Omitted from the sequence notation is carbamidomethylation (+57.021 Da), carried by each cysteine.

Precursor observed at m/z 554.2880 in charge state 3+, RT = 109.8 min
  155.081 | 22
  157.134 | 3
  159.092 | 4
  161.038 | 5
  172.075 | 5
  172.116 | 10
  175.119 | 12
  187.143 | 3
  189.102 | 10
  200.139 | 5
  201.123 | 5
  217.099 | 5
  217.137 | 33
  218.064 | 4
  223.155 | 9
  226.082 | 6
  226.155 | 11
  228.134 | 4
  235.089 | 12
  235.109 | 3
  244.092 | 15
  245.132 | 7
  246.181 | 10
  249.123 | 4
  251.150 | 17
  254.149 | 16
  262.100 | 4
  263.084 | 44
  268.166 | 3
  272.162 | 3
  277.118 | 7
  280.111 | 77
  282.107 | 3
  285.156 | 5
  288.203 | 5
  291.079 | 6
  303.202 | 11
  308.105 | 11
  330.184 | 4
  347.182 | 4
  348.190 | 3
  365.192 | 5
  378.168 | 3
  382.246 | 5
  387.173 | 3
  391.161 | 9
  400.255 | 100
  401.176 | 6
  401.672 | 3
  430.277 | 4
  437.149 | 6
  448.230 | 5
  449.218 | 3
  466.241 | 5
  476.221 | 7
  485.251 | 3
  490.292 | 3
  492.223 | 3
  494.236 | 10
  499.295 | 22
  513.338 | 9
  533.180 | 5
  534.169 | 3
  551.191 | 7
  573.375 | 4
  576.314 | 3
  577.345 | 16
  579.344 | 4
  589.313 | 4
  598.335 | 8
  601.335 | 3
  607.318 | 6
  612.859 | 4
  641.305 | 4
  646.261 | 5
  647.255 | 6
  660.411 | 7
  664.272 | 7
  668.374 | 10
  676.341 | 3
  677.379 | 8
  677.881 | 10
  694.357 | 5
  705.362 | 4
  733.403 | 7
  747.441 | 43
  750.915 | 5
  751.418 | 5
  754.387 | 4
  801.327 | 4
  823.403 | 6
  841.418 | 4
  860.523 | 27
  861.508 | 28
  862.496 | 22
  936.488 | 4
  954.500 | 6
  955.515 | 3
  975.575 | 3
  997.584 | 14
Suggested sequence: CFENIHLSFLPGVK (firm)
Elemental formula: C77H117N19O20S | Matched intensity: 61% | Bond coverage: 12 of 13 | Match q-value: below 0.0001 | Source protein: Energy-dependent translational throttle protein EttA (ettA, Q5LW96) | Residues: 23-36 | Taxon: Ruegeria pomeroyi | Residues whose order the peaks leave open: V13-K14
Annotation: int. PG 155.081, int. NI-CO 200.139, int. LS 201.123, int. SF-H2O 217.099, int. IH-CO 223.155, int. EN-H2O 226.082, int. NI 228.134, int. SF 235.109, int. EN 244.092, y2+ 246.181, int. FE-CO 249.123, int. IH 251.150, int. PGV 254.149, int. LPG 268.166, int. FE 277.118, a2+ 280.111, y3+ 303.202, b2+ 308.105, int. LSF-H2O 330.184, int. LSF 348.190, int. NIH 365.192, y4-H2O+ 382.246, int. FEN 391.161, y4+ 400.255, b6++ 401.176, b3+ 437.149, int. HLSF 485.251, y9-H2O++ 490.292, b8-H2O++ 492.223, int. ENIH 494.236, y9++ 499.295, y5+ 513.338, b4-H2O+ 533.180, b4-NH3+ 534.169, b4+ 551.191, y11++ 612.859, b5-H2O+ 646.261, b5-NH3+ 647.255, y6+ 660.411, b5+ 664.272, y12-H2O++ 668.374, y12++ 677.379, y12++ iso1 677.881, y7+ 747.441, y13++ 750.915, y13++ iso1 751.418, b6+ 801.327, y8+ 860.523, y9+ 997.584

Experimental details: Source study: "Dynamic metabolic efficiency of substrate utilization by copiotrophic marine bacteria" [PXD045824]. The study covers Alteromonas macleodii and Ruegeria pomeroyi DSS-3. Recorded for this sample: strain: DSS-3; material: cells; medium: glucose + acetate. The protease used was trypsin. The peptides were measured on Orbitrap Fusion.